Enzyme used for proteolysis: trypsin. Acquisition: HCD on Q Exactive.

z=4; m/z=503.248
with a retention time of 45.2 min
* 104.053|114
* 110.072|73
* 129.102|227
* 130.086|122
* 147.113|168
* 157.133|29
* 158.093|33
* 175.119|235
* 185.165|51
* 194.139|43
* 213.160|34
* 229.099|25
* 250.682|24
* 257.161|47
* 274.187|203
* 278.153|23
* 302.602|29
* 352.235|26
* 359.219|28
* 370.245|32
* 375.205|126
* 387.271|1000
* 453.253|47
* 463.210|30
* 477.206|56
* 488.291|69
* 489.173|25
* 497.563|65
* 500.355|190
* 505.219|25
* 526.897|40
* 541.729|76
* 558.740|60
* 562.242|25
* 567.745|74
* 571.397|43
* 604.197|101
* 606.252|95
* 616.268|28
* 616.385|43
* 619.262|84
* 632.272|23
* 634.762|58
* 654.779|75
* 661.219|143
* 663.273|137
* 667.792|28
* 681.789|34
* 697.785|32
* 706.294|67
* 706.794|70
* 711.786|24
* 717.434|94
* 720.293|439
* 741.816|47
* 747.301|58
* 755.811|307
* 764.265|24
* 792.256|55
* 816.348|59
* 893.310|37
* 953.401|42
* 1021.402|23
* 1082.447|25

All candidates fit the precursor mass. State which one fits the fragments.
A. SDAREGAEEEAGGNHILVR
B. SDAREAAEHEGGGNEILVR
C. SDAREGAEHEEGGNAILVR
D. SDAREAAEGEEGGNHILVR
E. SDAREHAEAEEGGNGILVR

C

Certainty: confident
Labelled peaks: 110.072: Imm-H, 158.093: y1-NH3+, 175.119: y1+, 185.165: internal LV-CO, 194.139: y3++, 213.160: internal LV, 250.682: y4++, 257.161: y2-NH3+, 274.187: y2+, 370.245: y3-NH3+, 387.271: y3+, 477.206: b9++, 500.355: y4+, 541.729: b10++, 571.397: y5+, 606.252: b11++, 616.268: b6+, 634.762: b12++, 663.273: b13++, 711.786: b14-NH3++, 720.293: b14++, 747.301: b15-NH3++, 755.811: b15++, 816.348: b8+, 953.401: b9+, 1082.447: b10+